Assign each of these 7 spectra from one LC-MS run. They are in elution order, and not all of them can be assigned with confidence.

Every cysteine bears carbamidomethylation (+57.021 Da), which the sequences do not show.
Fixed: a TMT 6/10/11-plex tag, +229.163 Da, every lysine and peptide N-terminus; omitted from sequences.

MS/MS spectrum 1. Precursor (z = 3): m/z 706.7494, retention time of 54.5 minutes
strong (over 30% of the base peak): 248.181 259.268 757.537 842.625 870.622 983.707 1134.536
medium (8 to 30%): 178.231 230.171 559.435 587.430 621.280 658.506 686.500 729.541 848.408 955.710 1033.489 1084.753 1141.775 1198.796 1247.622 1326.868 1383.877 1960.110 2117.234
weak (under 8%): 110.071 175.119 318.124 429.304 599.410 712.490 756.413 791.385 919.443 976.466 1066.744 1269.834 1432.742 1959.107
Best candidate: KVALITGGAGGIGSAACR isolated at M+1
Estimated confidence: 0.99
Other candidates: none
Formula: C85[13C]8H163N25[15N]2O26S
Matched intensity: 77%
Fragment matches: 175.12 y1, 230.17 intact tag, 318.12 y2-NH3, 559.44 a1, 587.43 b1, 621.28 y6, 658.51 a2, 686.50 b2, 729.54 a3, 757.54 b3, 791.39 y8, 842.63 a4, 848.41 y9, 870.62 b4, 919.44 y10, 955.71 a5, 976.47 y11, 983.71 b5, 1033.49 y12, 1066.74 b6-H2O, 1084.75 b6, 1134.54 y13, 1141.78 b7, 1198.80 b8, 1247.62 y14, 1269.83 b9, 1326.87 b10, 1383.88 b11, 2117.23 parent

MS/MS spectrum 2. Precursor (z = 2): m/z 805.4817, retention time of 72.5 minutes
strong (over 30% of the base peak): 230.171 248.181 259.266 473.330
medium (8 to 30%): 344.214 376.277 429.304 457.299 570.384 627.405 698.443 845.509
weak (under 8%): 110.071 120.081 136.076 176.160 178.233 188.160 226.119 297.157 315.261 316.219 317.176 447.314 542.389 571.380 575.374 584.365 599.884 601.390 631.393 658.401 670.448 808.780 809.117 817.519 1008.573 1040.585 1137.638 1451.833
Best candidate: NLIGAFYQPK isolated at M+1
Estimated confidence: 0.99
Other candidates: none
Formula: C71[13C]8H123N15[15N]2O18
Matched intensity: 52%
Fragment matches: 120.08 immonium F, 136.08 immonium Y, 226.12 internal-QP, 230.17 intact tag, 316.22 a1, 344.21 b1, 376.28 y1, 429.30 a2, 457.30 b2, 473.33 y2, 542.39 a3, 570.38 b3, 584.37 y3-NH3, 601.39 y3, 627.41 b4, 670.45 a5, 698.44 b5, 817.52 a6, 845.51 b6, 1008.57 b7

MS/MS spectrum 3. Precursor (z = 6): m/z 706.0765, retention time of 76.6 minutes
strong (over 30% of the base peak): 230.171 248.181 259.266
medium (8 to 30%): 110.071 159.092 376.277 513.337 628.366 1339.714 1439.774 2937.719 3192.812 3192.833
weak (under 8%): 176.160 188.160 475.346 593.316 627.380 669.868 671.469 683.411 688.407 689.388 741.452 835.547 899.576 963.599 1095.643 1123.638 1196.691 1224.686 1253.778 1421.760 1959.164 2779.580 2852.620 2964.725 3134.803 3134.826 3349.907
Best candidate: KFTQCTNTISPEKKPSSILGGWIIN(deam)HK
Estimated confidence: 0.90
Other candidates: none
Formula: C178[13C]20H321N42[15N]5O51S
Matched intensity: 40%
Fragment matches: 110.07 immonium H, 159.09 immonium W, 230.17 intact tag, 376.28 y1, 513.34 y2, 628.37 y3, 669.87 b7(2+), 741.45 y4, 835.55 b3, 963.60 b4, 1095.64 a5, 1123.64 b5, 1196.69 a6, 1224.69 b6, 1421.76 b8-H2O, 1439.77 b8, 2964.73 b18, 3134.80 b20

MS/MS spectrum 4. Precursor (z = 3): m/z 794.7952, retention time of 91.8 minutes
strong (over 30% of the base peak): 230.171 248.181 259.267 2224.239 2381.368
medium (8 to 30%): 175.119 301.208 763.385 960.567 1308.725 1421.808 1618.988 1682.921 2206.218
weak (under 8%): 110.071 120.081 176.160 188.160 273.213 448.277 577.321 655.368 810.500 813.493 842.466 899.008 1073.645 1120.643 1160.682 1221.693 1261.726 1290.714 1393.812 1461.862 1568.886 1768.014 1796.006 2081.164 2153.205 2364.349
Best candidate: AFEADKTSIFGGIIALNR isolated at M+1
Estimated confidence: 0.99
Other candidates: none
Formula: C103[13C]8H179N25[15N]2O30
Matched intensity: 50%
Fragment matches: 120.08 immonium F, 175.12 y1, 230.17 intact tag, 273.21 a1, 301.21 b1, 448.28 b2, 577.32 b3, 763.39 b5, 813.49 y8, 960.57 y9, 1073.65 y10, 1120.64 b6, 1160.68 y11, 1221.69 b7, 1261.73 y12, 1290.71 b8-H2O, 1308.73 b8, 1393.81 a9, 1421.81 b9, 1568.89 b10, 1618.99 y13, 1682.92 b12, 1768.01 a13, 1796.01 b13, 2081.16 y17, 2381.37 parent

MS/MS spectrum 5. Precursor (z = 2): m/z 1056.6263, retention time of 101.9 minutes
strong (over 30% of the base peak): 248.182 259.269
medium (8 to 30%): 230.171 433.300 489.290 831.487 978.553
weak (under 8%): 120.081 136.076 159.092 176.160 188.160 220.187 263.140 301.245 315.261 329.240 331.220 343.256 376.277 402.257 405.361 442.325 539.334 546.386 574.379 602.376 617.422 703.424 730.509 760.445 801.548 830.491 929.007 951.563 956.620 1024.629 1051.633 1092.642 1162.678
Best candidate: TASITGAFLAM(ox)AIAIGK isolated at M+2
Estimated confidence: 0.99
Other candidates: none
Formula: C90[13C]8H166N20[15N]2O26S
Matched intensity: 35%
Fragment matches: 120.08 immonium F, 230.17 intact tag, 331.22 b1, 376.28 y1, 402.26 b2, 433.30 y2, 489.29 b3, 546.39 y3, 574.38 a4, 602.38 b4, 617.42 y4, 703.42 b5, 730.51 y5, 760.45 b6, 801.55 y6, 831.49 b7, 978.55 b8, 1162.68 b10

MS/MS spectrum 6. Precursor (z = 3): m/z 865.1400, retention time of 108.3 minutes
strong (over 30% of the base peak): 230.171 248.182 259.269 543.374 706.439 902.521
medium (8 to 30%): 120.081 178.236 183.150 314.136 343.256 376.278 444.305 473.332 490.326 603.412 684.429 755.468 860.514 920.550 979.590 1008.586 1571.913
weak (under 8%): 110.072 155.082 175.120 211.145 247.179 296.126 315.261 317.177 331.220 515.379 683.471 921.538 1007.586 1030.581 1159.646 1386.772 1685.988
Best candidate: TLVYPGFPTDLQQPMTALLTR isolated at M+2
Estimated confidence: 0.80
Other candidates: TLVYPGFPTDLQ(deam)QPMTALLTR isolated at M+1 (prob. 0.05)
Fragment matches, taking the likeliest candidate: 120.08 immonium F, 175.12 y1, 230.17 intact tag, 296.13 internal-PTD-H2O, 314.14 internal-PTD, 331.22 b1, 444.31 b2, 515.38 a3, 543.37 b3, 706.44 b4, 860.51 b6, 902.52 y8, 979.59 a7, 1007.59 b7, 1008.59 b7 13C, 1030.58 y9

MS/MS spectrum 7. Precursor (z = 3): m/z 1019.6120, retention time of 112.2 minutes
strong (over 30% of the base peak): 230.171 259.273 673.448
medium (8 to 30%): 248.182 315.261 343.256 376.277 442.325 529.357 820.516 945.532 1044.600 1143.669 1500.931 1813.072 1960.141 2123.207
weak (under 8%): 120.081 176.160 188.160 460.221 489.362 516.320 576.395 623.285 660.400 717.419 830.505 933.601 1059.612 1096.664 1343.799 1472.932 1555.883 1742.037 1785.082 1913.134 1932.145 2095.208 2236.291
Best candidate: LVSMGLDVVKPSGAFYIFPSIK isolated at M+1
Estimated confidence: 0.90
Other candidates: none
Formula: C137[13C]12H238N27[15N]3O35S
Matched intensity: 72%
Fragment matches: 120.08 immonium F, 230.17 intact tag, 315.26 a1, 343.26 b1, 376.28 y1, 442.33 b2, 460.22 internal-PSGAF, 489.36 y2, 529.36 b3, 576.40 y3, 623.29 internal-PSGAFY, 660.40 b4, 673.45 y4, 717.42 b5, 820.52 y5, 830.51 b6, 933.60 y6, 945.53 b7, 1044.60 b8, 1096.66 y7, 1143.67 b9, 1472.93 a10, 1500.93 b10, 1555.88 y12, 1742.04 b13, 1785.08 a14, 1813.07 b14, 1913.13 y13, 1932.15 a15, 1960.14 b15, 2095.21 a16, 2123.21 b16, 2236.29 b17

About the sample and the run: The material is from Bacillus subtilis PY79. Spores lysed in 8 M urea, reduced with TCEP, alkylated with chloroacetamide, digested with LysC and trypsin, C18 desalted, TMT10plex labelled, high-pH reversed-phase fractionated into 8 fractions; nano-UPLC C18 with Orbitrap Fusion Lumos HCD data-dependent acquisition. Experimental condition: strain: PY79; material: mature spores; extract: high pH reversed-phase peptide fraction; fraction: 8. Protein digestion was performed with trypsin.